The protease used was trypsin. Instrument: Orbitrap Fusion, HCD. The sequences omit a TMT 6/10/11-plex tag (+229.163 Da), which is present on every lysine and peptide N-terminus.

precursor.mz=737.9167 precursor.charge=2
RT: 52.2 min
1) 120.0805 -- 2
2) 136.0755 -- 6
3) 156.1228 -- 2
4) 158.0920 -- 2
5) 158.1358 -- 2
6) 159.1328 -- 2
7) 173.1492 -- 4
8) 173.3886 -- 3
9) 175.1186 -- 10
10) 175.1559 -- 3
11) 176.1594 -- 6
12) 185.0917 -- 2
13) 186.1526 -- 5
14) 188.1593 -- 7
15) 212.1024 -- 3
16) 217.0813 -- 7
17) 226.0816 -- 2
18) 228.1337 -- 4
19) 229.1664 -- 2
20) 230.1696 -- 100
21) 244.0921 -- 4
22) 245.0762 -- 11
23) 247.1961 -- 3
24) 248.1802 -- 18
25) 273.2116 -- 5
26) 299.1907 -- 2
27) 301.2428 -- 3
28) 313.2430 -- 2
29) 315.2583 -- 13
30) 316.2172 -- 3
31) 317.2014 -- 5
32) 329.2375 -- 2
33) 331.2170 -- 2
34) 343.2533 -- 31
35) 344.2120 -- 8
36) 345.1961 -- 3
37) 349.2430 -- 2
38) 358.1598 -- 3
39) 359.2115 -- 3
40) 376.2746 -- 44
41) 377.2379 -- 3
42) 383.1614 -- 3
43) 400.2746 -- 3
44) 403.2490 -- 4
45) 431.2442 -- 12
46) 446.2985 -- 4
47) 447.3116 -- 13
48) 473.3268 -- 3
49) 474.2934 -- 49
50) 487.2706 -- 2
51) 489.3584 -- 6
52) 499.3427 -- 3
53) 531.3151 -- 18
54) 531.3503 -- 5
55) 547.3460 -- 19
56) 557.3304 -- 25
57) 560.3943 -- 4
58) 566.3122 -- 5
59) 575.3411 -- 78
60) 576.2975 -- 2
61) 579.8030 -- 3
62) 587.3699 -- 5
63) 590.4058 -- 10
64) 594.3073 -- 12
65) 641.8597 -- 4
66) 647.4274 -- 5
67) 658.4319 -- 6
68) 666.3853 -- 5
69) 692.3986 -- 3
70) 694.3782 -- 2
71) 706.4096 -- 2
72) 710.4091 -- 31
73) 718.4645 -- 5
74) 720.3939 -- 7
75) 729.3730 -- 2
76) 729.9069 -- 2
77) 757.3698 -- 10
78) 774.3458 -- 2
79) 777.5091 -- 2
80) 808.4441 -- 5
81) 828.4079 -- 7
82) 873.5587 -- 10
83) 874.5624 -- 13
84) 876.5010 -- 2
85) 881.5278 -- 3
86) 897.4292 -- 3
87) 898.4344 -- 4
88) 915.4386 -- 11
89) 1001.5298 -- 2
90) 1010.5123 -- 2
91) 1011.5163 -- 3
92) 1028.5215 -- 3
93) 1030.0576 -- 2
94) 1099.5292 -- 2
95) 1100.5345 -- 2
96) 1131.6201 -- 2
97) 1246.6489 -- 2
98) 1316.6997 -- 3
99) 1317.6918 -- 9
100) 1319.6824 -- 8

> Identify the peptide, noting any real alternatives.
NSYYASIAK 0.99

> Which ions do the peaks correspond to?
imm Y 136.0755
cleaved tag 230.1696
a1 316.2172
b1 344.2120
y1 376.2746
a2 403.2490
b2 431.2442
y2 447.3116
y3 560.3943
y8^2 566.3122
b3-18 576.2975
b3 594.3073
y4 647.4274
y5 718.4645
a4 729.3730
b4 757.3698
b5 828.4079
y6 881.5278
b6-18 897.4292
b6 915.4386
b7-18 1010.5123
b7 1028.5215
y8 1131.6201

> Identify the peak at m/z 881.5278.
The peak at m/z 881.5278 is assigned to y6, which represents the last 6 residues (YASIAK), charge 1+.